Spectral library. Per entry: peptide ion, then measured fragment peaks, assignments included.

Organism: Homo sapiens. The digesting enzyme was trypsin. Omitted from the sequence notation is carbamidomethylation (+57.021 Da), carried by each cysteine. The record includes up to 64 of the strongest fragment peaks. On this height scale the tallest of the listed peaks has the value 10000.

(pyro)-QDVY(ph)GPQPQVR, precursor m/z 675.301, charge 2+
207.1161	378
215.1075	335
301.0625	641
327.1394	574
356.0513	378
359.1000	360
398.1142	342 = int Y(ph)GP
400.1222	293
433.2159	306
435.7225	351
454.1546	319
460.7218	370
470.0929	483
482.2711	413 = y4-NH3
488.1065	404
499.3015	10000 = y4
501.3361	306
505.2699	308
512.7362	665 = y8^2
523.1611	692
526.1743	961 = int Y(ph)GPQ
530.7094	402
531.2440	324
536.1022	349
541.1697	563 = a4
542.7775	436
545.1608	348
551.1526	900 = b4-H2O
562.2679	1793 = y9^2
568.2053	315
568.2214	453
569.1632	3230 = b4
569.1814	534
579.3276	330
580.1794	518
587.1799	378
612.2537	326
626.1857	2374 = b5
626.7424	342
631.6385	368
653.8704	502
666.2896	299 = prec-H2O^2
667.2512	784
667.2648	453
668.2942	302
679.3710	342
724.4126	2654 = y6
724.4316	478
740.2698	1023
764.4314	480
765.3440	2766
781.4338	6050 = y7
819.4370	313
833.2909	451 = b7-H2O
833.3130	292
852.3020	496
864.4183	576
944.4954	667
956.9137	308
1006.4421	290
1024.4630	511 = y8
1250.6144	3325
1251.6725	699
1351.5183	1234
Assignment confidence: 99%

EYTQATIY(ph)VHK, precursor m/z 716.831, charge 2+
265.1225	678 = a2
284.1753	543 = y2
293.1165	653 = b2
376.1507	1437 = b3-H2O
411.1884	378
447.1895	1251
458.1674	389 = int TIY(ph)
485.1824	430
486.2029	423
502.7452	348
504.2095	1296 = b4-H2O
511.7375	311 = y8-NH3^2
511.7487	473
512.7364	355
520.2465	353
520.2577	543 = y8^2
522.2200	523 = b4
529.1968	459
529.3251	309
544.2588	441
544.7482	336
553.7585	330
558.2376	593
561.7690	418 = y9-H2O^2
562.2749	620
571.2685	471
575.2458	578 = b5-H2O
593.2516	1151 = b5
626.2752	3442 = y4
634.7739	321 = b10-H2O^2
635.2689	368 = b10-NH3^2
641.2805	346
643.8007	341 = y10-NH3^2
650.2867	321
657.8021	355
658.2840	1521
676.2824	614
676.3085	336
677.9872	339
691.0112	412
694.3034	348 = b6
698.8193	1075
699.3066	925
699.3309	338
699.8213	1698
711.0980	407
721.3492	311
739.3530	2219 = y5
772.3426	439
789.3741	339 = b7-H2O
840.4005	5781 = y6
840.4383	932
893.4318	1367 = y7-H2O
911.4398	4336 = y7
912.4630	582
977.4222	370
1021.4836	1360 = y8-H2O
1022.4702	1196 = y8-NH3
1039.4949	741 = y8
1039.5197	336
1140.5442	4460 = y9
1140.5769	321
1414.6416	8330
1432.6481	10000 = prec
Assignment confidence: 99%